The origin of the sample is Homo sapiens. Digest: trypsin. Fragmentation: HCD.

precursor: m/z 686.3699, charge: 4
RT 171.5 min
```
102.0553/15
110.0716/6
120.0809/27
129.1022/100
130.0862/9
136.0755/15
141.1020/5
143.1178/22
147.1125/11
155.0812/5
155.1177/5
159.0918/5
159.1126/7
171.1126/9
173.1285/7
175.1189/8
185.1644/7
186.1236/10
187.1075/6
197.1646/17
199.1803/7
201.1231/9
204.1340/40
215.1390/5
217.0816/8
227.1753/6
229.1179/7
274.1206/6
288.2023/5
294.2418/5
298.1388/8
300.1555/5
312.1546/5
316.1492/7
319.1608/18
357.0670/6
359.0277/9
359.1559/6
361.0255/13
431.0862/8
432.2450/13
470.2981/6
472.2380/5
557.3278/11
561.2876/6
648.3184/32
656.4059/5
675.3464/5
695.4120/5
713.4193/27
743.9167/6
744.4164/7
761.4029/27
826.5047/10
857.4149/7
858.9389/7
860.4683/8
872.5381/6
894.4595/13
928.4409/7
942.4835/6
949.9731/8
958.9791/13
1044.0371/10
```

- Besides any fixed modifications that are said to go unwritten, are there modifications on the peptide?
  Yes, namely deamidation on N23.

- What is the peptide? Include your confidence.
  KILDSVGIEADDDRLNKVISELN(+0.98)GK
Match confidence: 99%

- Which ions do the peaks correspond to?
  imm. E	102.0553
y1-H2O	129.1022
y1-NH3	130.0862
int(GI-CO)	143.1178
y1	147.1125
int(GI)	171.1126
int(IS-CO)	173.1285
y2-H2O	186.1236
y2-NH3	187.1075
int(IL-CO)	199.1803
int(IS)	201.1231
y2	204.1340
int(SE)	217.0816
int(IL)	227.1753
int(LD)	229.1179
int(GIE)	300.1555
y6-NH3 2+	316.1492
y3	319.1608
int(DSVG)	359.1559
y4	432.2450
b4	470.2981
b5	557.3278
y5	561.2876
y6	648.3184
b7-H2O	695.4120
b7	713.4193
y13 2+	743.9167
y13 2+ isotope	744.4164
y7	761.4029
b8	826.5047
y15 2+	858.9389
y8	860.4683
y16 2+	894.4595
y17-H2O 2+	949.9731
y17 2+	958.9791
y19 2+	1044.0371

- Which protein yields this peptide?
  Large ribosomal subunit protein P2 (RPLP2, P05387), residues 25 to 49.

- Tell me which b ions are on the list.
  b4, b5, b7 and b8.

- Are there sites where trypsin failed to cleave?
  Cleavage did not occur after K1, R14 and K17; the total is 3.

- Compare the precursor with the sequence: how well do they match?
  That is an error of +2.1 ppm, since the calculated m/z is 686.3685.